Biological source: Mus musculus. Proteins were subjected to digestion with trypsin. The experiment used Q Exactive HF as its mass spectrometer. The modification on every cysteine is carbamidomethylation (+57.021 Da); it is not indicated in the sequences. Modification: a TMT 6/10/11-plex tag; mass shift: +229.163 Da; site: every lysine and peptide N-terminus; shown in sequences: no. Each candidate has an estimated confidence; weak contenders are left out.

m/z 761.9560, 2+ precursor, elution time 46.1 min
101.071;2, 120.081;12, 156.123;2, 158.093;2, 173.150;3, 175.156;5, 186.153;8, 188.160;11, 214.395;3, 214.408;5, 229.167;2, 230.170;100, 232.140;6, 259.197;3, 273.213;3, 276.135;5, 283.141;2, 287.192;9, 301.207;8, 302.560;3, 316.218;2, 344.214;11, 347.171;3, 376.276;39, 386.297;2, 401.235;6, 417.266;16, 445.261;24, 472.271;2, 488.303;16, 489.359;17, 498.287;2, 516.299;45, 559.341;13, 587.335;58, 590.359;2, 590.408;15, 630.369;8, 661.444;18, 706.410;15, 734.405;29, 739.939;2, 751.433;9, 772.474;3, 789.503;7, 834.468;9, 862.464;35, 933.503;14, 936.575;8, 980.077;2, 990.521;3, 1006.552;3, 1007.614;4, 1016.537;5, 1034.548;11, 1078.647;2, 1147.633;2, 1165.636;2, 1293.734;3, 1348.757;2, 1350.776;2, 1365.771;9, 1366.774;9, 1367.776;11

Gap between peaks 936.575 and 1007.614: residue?
A difference of 71.039 is observed; it matches alanine (A), residue mass 71.037.

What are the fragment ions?
y1+ +K 376.276; y2+ +L 489.359; y3+ +T 590.408; y4+ +A 661.444; y5+ +Q 789.503; y6+ +F 936.575; y7+ +A 1007.614; y8+ +A 1078.647; b1+ +G 287.192; b2+ +G 344.214; b3+ +T 445.261; b4+ +A 516.299; b5+ +A 587.335; b6+ +F 734.405; b7+ +Q 862.464; b8+ +A 933.503; b9+ +T 1034.548; b10+ +L 1147.633; y5-NH3+ 772.474; b4-H2O+ 498.287; b9-H2O+ 1016.537; a1+ 259.197; a2+ 316.218; a3+ 417.266; a4+ 488.303; a5+ 559.341; a6+ 706.410; a7+ 834.468; a9+ 1006.552; int(FQ) 276.135; int(AFQ) 347.171; Imm-Q 101.071; Imm-F 120.081; intact tag 230.170

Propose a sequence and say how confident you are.
GGTAAFQATLK
Estimated confidence: 99%
Other possibilities: none in contention

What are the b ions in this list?
b1, b2, b3, b4, b5, b6, b7, b8, b9 and b10.

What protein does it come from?
Titin (Ttn, A2ASS6), residues 5388 to 5398.

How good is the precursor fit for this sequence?
The calculated m/z comes out at 761.9533, for an error of +3.5 ppm.